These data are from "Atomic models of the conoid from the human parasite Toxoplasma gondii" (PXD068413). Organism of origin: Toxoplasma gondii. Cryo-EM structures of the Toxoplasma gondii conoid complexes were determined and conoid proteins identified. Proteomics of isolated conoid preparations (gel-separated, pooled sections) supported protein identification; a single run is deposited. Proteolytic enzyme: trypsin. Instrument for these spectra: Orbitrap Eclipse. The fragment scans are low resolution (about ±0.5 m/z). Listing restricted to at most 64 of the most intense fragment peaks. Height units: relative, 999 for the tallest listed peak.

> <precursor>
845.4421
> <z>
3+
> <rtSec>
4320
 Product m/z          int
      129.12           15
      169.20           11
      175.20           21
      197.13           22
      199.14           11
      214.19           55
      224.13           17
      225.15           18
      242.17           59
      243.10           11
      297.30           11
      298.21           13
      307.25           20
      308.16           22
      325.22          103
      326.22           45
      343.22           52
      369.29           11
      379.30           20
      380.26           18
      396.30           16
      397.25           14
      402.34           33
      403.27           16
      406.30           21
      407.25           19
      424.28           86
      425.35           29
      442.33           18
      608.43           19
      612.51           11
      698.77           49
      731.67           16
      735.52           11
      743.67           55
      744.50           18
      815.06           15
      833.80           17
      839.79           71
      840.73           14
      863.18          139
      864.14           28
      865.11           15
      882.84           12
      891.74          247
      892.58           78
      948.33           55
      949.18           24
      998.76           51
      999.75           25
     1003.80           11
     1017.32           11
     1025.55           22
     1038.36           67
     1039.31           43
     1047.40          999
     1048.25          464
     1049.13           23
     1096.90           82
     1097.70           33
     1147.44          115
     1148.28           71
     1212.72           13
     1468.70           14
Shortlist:
  QLTVPTLGPAAPAAAGTGEAWGDARR: good
Mass error: +0.3 ppm; Matched intensity: 59%; Bond coverage: 10 of 25; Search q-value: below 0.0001; Protein: Uncharacterized protein (TGME49_230340, S8GB40); Organism: Toxoplasma gondii
Peak annotations: 175.20 (y1), 402.34 (y3), 743.67 (y15++), 863.18 (y18++), 891.74 (y19++), 948.33 (y20++), 998.76 (y21++), 1047.40 (y22++), 1096.90 (y23++), 1147.44 (y24++), 242.17 (b2), 343.22 (b3), 325.22 (b3-H2O), 424.28 (b4-H2O), 214.19 (a2), 839.79 (precursor-H2O+++)